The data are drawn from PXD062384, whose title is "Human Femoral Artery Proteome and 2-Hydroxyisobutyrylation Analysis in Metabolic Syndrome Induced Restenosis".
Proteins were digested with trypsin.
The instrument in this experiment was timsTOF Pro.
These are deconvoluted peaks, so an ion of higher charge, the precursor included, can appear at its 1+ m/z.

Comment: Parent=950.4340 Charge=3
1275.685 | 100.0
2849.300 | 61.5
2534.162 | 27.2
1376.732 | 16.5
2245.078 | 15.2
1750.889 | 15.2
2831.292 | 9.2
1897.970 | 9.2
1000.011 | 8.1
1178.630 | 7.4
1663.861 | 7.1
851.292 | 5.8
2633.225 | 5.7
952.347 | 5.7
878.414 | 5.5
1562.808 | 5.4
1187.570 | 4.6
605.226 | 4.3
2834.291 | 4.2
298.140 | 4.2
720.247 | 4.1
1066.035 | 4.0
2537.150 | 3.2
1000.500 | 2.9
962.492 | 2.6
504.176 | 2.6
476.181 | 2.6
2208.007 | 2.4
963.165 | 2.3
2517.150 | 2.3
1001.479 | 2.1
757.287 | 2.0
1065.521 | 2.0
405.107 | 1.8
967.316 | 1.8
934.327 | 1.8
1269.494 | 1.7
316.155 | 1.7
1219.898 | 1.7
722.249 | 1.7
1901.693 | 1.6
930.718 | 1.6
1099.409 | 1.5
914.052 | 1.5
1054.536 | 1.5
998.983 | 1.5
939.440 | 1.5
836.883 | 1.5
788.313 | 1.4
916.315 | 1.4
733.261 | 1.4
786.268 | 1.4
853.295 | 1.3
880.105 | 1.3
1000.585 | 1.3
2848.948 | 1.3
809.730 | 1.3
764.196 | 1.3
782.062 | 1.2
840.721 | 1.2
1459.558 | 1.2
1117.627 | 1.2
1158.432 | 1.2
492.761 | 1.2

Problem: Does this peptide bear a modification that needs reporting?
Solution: Yes. What should be reported: carbamidomethylation on C4.

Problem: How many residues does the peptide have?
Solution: Peptide length = 25 residues.

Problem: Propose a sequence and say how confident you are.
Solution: DTVC(+57.02)EDMTFSTWTPPPGVHSQTLSR
P(correct): 99%
Other contenders: none

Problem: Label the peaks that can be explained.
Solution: 492.761 -> y9²⁺, 1178.630 -> y11, 1275.685 -> y12, 1376.732 -> y13, 1562.808 -> y14, 1663.861 -> y15, 1750.889 -> y16, 1897.970 -> y17, 1000.011 -> y18²⁺, 1065.521 -> y19²⁺, 2245.078 -> y20, 1187.570 -> y21²⁺, 2534.162 -> y22, 2633.225 -> y23, 878.414 -> y23³⁺, 316.155 -> b3, 476.181 -> b4, 605.226 -> b5, 720.247 -> b6, 851.292 -> b7, 952.347 -> b8, 1099.409 -> b9, 2517.150 -> y22-NH3, 298.140 -> b3-H2O, 934.327 -> b8-H2O, 1269.494 -> b11-H2O, 2849.300 -> p, 405.107 -> C(+57.02)ED internal, 504.176 -> VC(+57.02)ED internal